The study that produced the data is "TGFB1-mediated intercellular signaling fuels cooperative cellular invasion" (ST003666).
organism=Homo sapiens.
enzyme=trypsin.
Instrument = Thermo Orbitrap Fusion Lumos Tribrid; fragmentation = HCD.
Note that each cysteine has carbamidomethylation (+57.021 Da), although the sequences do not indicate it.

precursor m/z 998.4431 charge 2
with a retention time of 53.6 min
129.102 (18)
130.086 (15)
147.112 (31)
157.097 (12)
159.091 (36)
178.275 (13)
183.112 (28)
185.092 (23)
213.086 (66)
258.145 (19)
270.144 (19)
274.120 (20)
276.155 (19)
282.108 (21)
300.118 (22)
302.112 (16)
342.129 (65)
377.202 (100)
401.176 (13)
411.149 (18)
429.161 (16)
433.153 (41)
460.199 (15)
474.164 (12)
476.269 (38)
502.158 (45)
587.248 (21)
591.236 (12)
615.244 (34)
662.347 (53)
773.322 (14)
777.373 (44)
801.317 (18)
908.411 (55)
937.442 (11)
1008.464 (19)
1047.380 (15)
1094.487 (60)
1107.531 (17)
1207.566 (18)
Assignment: ISSPDECLWMDWVTEK
Reliability: 0.99
PTMs: only the fixed ones
Chemical formula: C88H130N20O29S2
Mass error: -1.9 ppm
Matched intensity: 87%
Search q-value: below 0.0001
Taxon: Homo sapiens
Order taken from the database: I1-C7
Interpreted peaks:
129.102 (18) y1-18
130.086 (15) y1-17
147.112 (31) y1
157.097 (12) int. SP-28
159.091 (36) Imm-W
178.275 (13) n/a
183.112 (28) b2-18
185.092 (23) int. SP
213.086 (66) int. PD
258.145 (19) y2-18
270.144 (19) b3-18
274.120 (20) int. CL
276.155 (19) y2
282.108 (21) int. SPD-18
300.118 (22) int. SPD
302.112 (16) int. DW
342.129 (65) int. PDE
377.202 (100) y3
401.176 (13) int. DWV
411.149 (18) n/a
429.161 (16) int. SPDE
433.153 (41) int. WMD
460.199 (15) int. CLW
474.164 (12) n/a
476.269 (38) y4
502.158 (45) int. PDEC
587.248 (21) n/a
591.236 (12) int. CLWM
615.244 (34) int. PDECL
662.347 (53) y5
773.322 (14) n/a
777.373 (44) y6
801.317 (18) int. PDECLW
908.411 (55) y7
937.442 (11) n/a
1008.464 (19) n/a
1047.380 (15) n/a
1094.487 (60) y8
1107.531 (17) n/a
1207.566 (18) y9